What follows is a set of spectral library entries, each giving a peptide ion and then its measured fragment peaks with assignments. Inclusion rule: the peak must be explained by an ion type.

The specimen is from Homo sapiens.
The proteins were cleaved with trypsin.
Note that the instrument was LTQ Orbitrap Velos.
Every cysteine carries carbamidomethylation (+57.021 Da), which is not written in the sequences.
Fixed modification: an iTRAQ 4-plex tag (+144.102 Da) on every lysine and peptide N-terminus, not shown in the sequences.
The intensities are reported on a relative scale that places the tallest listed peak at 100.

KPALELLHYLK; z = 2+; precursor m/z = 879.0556
110.071	75	imm H
136.076	12	imm Y
141.102	6	PA-CO internal
145.108	35	intact tag
169.097	13	PA internal
243.134	8	LE internal
251.150	7	LH internal
273.135	8	HY-CO internal
282.181	13	PAL internal
291.215	100	y1
301.129	13	HY internal
356.217	4	LEL internal
364.235	5	LLH internal
404.299	49	y2
411.223	16	PALE internal
414.216	6	LHY internal
414.264	10	b5(2+)
417.306	21	b1
470.806	15	b6(2+)
524.308	20	PALEL internal
557.403	4	a3
567.362	42	y3
585.396	16	b3
637.393	10	PALELL internal
670.486	5	a4
698.480	10	b4
704.421	21	y4
817.502	4	y5
827.524	27	b5
940.608	16	b6
1053.696	4	b7
Posterior probability: 99%

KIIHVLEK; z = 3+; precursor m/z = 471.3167
110.071	62	imm H
185.166	4	VL-CO internal
209.156	13	b1(2+)
213.160	2	VL internal
237.136	9	HV internal
251.152	3	IH internal
265.699	20	b2(2+)
291.216	57	y1
322.242	19	b3(2+)
385.240	11	y5(2+)
390.772	72	b4(2+)
402.248	17	y2-H2O
417.307	10	b1
420.259	39	y2
440.307	15	b5(2+)
496.849	4	b6(2+)
502.397	7	a2
530.393	26	b2
533.343	100	y3
615.480	9	a3
632.413	52	y4
643.477	41	b3
752.542	6	a4
769.472	15	y5
780.536	10	b4
Posterior probability: 99%

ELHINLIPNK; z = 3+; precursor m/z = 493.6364
110.071	13	imm H
200.140	4	IN-CO internal
228.134	6	IN internal
243.147	2	y3-NH3(2+)
251.660	11	y3(2+)
262.652	8	b3(2+)
274.153	2	b1
291.216	46	y1
319.194	5	b4(2+)
376.215	100	b5(2+)
387.236	5	b2
388.234	6	y2-NH3
405.259	21	y2
432.758	16	b6(2+)
484.303	2	y3-H2O
485.283	4	y3-NH3
496.300	8	a3
502.312	79	y3
524.296	35	b3
615.401	4	y4
637.380	7	b4
751.423	11	b5
864.509	3	b6
Posterior probability: 99%

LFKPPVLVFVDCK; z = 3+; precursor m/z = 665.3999
120.081	36	imm F
169.134	4	PV-CO internal
197.128	5	PV internal
219.149	13	VF-CO internal
230.197	5	a1
247.144	7	VF internal
258.193	8	b1
291.215	55	y1
294.181	4	PPV internal
339.232	12	b3(2+)
387.759	7	b4(2+)
407.265	9	PPVL internal
434.218	4	y2-NH3
451.245	100	y2
485.820	90	b6(2+)
506.337	5	PPVLV internal
533.358	7	b7-H2O(2+)
542.362	88	b7(2+)
566.272	47	y3
591.896	29	b8(2+)
649.461	6	a3
677.459	29	b3
812.409	46	y5
911.476	17	y6
970.634	10	b6
1024.567	6	y7
1083.715	7	b7
1317.727	6	y10
Posterior probability: 99%

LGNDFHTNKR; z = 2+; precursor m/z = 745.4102
110.072	18	imm H
175.120	39	y1
230.199	18	a1
258.195	17	b1
285.137	9	FH internal
400.238	5	y5(2+)
401.265	9	a3
429.260	29	b3
447.322	7	y2
473.774	8	y6(2+)
488.297	8	TNK internal
527.259	8	b4-NH3
544.287	100	b4
561.363	13	y3
625.358	7	HTNK internal
645.384	16	y4-NH3
662.410	29	y4
691.358	14	b5
782.445	7	y5-NH3
799.470	21	y5
828.416	5	b6
929.518	8	y6-NH3
946.540	31	y6
1232.632	14	y9
Posterior probability: 99%

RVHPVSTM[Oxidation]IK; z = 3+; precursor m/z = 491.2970
110.071	29	imm H
269.174	13	b3(2+)
291.216	22	y1
317.700	7	b4(2+)
367.234	12	b5(2+)
401.744	9	b6-H2O(2+)
404.300	22	y2
410.750	6	b6(2+)
452.270	7	b7-H2O(2+)
469.962	10	precursor-CH4SO(3+)
470.295	11	precursor-CH4SO(3+) 13C
485.291	14	precursor-H2O(3+)
487.338	19	y3-CH4SO
509.345	21	a3
520.317	5	b3-NH3
537.340	100	b3
551.338	10	y3
588.385	13	y4-CH4SO
652.390	6	y4
675.418	51	y5-CH4SO
739.416	21	y5
Posterior probability: 90%